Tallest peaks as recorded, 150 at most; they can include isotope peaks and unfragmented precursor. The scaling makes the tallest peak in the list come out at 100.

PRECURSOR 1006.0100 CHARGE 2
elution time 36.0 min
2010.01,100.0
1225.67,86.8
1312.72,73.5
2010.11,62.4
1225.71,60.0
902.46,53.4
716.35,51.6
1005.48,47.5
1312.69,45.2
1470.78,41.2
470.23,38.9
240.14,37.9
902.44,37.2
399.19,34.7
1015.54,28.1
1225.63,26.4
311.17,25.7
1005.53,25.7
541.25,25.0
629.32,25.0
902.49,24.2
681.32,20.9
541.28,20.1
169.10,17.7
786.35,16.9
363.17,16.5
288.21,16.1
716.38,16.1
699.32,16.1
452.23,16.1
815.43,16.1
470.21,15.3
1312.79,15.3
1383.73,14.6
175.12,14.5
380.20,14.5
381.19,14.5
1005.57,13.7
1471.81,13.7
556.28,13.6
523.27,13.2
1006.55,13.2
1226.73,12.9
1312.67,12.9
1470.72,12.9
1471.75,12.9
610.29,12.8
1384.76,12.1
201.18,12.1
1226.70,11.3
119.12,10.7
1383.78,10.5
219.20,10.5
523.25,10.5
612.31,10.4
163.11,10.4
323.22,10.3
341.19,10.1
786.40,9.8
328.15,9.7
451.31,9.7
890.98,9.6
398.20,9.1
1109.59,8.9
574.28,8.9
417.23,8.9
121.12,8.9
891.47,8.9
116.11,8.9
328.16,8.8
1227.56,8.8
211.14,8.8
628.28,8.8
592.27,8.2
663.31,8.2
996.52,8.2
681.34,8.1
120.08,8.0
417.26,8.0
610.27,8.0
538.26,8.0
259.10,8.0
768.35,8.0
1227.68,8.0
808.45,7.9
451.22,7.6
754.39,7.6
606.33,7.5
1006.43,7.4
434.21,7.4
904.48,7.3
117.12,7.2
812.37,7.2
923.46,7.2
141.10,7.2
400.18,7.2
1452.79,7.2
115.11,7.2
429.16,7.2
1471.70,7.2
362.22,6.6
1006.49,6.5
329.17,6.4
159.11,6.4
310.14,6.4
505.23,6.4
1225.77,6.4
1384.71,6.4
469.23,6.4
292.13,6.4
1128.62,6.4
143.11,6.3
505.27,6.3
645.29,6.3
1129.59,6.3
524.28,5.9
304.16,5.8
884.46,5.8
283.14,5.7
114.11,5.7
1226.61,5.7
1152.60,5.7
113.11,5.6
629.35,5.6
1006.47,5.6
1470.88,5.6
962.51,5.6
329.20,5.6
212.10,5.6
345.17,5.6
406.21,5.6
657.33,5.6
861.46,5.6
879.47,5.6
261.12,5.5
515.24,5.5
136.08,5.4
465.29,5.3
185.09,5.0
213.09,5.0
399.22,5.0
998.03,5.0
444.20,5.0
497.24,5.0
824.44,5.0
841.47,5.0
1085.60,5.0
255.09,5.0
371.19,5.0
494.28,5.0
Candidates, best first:
1. (+42.01)-STPAAASASPLISVSPDELR [confident]
Mods: acetylation on the N-terminus | Theoretical neutral mass: 2010.0269 Da | Precursor error: -10.7 ppm | Backbone bonds with an ion: 17 of 19 | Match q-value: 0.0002 | Protein's organism: Arachis hypogaea
Fragment annotation: reporter at 113.11; reporter at 114.11; reporter at 115.11; reporter at 116.11; reporter at 117.12; reporter at 119.12; reporter at 121.12; internal PA-CO at 141.10; internal PA at 169.10; y1+ at 175.12; internal SP at 185.09; internal PL at 211.14; b2-H2O+ at 213.09; internal PAA at 240.14; y2+ at 288.21; b3-H2O+ at 310.14; internal PAAA at 311.17; b3+ at 328.15; internal TPAA at 341.19; a4+ at 371.19; b4-H2O+ at 381.19; internal PAAAS at 398.20; b4+ at 399.19; y3+ at 417.23; internal SPDE at 429.16; b5-H2O+ at 452.23; b5+ at 470.23; y4-NH3+ at 515.24; b6-H2O+ at 523.25; b6+ at 541.25; b7-H2O+ at 610.29; y5-NH3+ at 612.31; b7+ at 628.28; y5+ at 629.32; b8-H2O+ at 681.32; b8+ at 699.32; y6+ at 716.35; b9-H2O+ at 768.35; b9+ at 786.35; y7+ at 815.43; y8-H2O+ at 884.46; y18++ at 890.98; y18++ 13C at 891.47; y8+ at 902.46; b11+ at 996.52; y9+ at 1015.54; b12+ at 1109.59; y10+ at 1128.62; y11+ at 1225.67; y12+ at 1312.72; y13+ at 1383.73; y14-H2O+ at 1452.79; y14+ at 1470.78

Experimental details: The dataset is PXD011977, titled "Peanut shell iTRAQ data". The sample was obtained from Arachis hypogaea. Cleavage enzyme: trypsin. Analysis was carried out on TripleTOF 5600.